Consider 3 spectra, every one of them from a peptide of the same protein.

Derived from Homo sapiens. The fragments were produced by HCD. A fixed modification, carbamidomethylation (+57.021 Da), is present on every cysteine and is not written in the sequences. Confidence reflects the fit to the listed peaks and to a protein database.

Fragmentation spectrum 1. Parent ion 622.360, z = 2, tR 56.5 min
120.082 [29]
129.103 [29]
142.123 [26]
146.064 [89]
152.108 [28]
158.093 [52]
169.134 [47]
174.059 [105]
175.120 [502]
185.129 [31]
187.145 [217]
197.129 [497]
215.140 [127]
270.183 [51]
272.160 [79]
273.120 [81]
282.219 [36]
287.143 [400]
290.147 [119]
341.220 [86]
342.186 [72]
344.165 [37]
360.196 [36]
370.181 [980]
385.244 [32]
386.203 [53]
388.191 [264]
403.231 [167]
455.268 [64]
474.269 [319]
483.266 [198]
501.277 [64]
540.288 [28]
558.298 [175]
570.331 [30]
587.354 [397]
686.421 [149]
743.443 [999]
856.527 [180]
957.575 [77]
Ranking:
1) (ac)-MLTLGVIAIDR (confidence 0.99)
Labelled peaks: 175.120 y1, 290.147 y2, 403.231 y3, 474.269 y4, 587.354 y5, 686.421 y6, 743.443 y7, 856.527 y8, 957.575 y9, 174.059 b1, 287.143 b2, 388.191 b3, 501.277 b4, 558.298 b5, 158.093 y1-17, 273.120 y2-17, 386.203 y3-17, 570.331 y5-17, 370.181 b3-18, 483.266 b4-18, 540.288 b5-18, 146.064 a1, 360.196 a3, 185.129 int IA, 187.145 int LT-28, 197.129 int LT-18, 215.140 int LT, 270.183 int LGV, 272.160 int TLG, 341.220 int GVIA, 385.244 int LTLG

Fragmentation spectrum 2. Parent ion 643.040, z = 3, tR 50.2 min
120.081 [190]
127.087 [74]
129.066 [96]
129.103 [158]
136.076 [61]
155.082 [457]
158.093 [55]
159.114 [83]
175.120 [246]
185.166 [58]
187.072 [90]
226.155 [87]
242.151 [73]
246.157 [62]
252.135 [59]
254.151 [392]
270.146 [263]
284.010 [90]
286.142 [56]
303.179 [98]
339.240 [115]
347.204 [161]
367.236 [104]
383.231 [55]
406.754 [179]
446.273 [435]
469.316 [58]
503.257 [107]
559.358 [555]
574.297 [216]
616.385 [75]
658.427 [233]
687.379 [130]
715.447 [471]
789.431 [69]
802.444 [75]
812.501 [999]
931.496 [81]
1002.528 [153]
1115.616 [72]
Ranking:
1) KINLFGEEALPGVLVTAR (confidence 0.99)
Labelled peaks: 175.120 y1, 246.157 y2, 347.204 y3, 446.273 y4, 559.358 y5, 658.427 y6, 715.447 y7, 812.501 y8, 406.754 y8^2+, 469.316 b4, 616.385 b5, 802.444 b7, 931.496 b8, 1002.528 b9, 1115.616 b10, 158.093 y1-17, 226.155 b4-18^2+, 127.087 int PG-28, 155.082 int PG, 187.072 int GE, 254.151 int PGV, 367.236 int LPGV, 120.081 imm. F

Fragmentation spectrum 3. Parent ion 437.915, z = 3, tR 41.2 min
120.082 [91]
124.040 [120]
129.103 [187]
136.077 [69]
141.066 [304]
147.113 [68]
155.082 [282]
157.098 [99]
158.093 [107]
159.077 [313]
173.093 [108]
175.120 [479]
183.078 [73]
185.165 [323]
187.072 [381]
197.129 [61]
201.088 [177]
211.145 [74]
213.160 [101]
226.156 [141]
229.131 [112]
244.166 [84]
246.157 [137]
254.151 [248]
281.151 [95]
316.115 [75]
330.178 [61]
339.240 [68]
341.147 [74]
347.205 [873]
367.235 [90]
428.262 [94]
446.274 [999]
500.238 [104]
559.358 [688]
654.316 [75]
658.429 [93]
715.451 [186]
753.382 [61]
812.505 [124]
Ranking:
1) GEEALPGVLVTAR (confidence 0.99)
Labelled peaks: 175.120 y1, 246.157 y2, 347.205 y3, 446.274 y4, 559.358 y5, 658.429 y6, 715.451 y7, 812.505 y8, 187.072 b2, 316.115 b3, 500.238 b5, 654.316 b7, 753.382 b8, 158.093 y1-17, 229.131 y2-17, 330.178 y3-17, 428.262 y4-18, 159.077 a2, 129.103 int GV-28, 155.082 int PG, 157.098 int GV, 173.093 int TA, 183.078 int EA-18, 185.165 int VL-28, 201.088 int EA, 211.145 int LP, 213.160 int VL, 254.151 int PGV, 367.235 int LPGV

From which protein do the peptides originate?
G-protein coupled receptor 161 (GPR161, Q8N6U8).

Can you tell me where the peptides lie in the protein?
MLTLGVIAIDR (115-125), KINLFGEEALPGVLVTAR (475-492), GEEALPGVLVTAR (480-492).

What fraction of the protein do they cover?
In residues: 29 of 529, or 5%.